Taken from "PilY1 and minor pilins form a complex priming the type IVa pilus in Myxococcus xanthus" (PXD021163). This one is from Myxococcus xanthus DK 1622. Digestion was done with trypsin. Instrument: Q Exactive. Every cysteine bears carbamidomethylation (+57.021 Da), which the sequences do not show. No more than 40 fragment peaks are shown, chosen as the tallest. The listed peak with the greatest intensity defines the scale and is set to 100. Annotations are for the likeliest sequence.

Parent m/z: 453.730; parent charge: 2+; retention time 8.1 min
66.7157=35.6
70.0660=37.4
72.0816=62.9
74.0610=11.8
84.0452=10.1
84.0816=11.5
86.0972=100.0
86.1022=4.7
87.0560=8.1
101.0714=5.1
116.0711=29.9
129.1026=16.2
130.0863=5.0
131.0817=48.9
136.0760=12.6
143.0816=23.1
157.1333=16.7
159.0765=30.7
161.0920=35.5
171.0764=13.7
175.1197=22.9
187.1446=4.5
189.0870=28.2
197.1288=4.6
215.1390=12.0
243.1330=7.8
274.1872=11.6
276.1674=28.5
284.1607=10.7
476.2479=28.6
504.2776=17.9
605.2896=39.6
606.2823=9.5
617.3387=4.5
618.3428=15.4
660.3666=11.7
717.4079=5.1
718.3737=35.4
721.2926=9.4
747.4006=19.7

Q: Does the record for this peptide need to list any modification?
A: None to report.

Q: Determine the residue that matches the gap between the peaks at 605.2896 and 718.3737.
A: The residue matching the gap of 113.0841 is leucine or isoleucine (L/I), residue mass 113.0841.

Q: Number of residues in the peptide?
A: 8 amino acid residues.

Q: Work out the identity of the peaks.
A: Imm-V = 72.0816, Imm-T = 74.0610, Imm-E-H2O = 84.0452, Imm-L/I = 86.0972, a2 = 161.0920, b2-H2O = 171.0764, y1 = 175.1197, int(TL-CO) = 187.1446, b2 = 189.0870, int(TL-H2O) = 197.1288, int(TL) = 215.1390, int(LE) = 243.1330, b3-H2O = 284.1607, y4 = 476.2479, y5 = 605.2896, y6 = 718.3737

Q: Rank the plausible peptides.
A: STLEDVSR 0.99

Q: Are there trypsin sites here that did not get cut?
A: Count: 0.

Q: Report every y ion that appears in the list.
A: y1, y4, y5 and y6.

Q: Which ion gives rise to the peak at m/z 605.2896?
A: m/z 605.2896, ion y5, the last 5 residues (EDVSR), charge 1+.